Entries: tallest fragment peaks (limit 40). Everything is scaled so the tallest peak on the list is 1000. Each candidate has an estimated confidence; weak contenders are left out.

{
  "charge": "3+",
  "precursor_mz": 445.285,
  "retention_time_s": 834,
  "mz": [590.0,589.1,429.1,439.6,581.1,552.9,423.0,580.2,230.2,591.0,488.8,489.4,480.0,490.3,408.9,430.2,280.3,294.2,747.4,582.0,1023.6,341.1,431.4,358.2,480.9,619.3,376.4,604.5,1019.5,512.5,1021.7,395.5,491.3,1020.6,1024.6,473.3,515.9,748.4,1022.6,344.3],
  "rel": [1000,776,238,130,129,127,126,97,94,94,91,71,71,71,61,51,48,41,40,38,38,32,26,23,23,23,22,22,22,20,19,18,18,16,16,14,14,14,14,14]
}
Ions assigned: y1 (376.4), y2 (489.4), y6²⁺ (488.8), b2 (429.1), b5²⁺ (423.0), parent-H2O³⁺ (439.6), b2+i (430.2)
Sequence: (tmt)-KAMERLK(tmt)
Posterior probability: 55%
Not ruled out: K(tmt)AMERLK(tmt) (confidence 25%)
These differ only in where the modification sits.

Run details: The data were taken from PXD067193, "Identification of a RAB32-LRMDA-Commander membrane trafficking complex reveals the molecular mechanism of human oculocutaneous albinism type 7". Taxonomy: Homo sapiens. Experimental condition: material: GFP-trap pulldown from cultured cells; treatment: GFP-trap pull-down; method: TMT 10plex, high-pH fractionated, SPS-MS3, Proteome Discoverer result file. Peptides were generated by digestion with trypsin. Note that fragmentation was by CID. The fragment scans are low resolution (about ±0.5 m/z).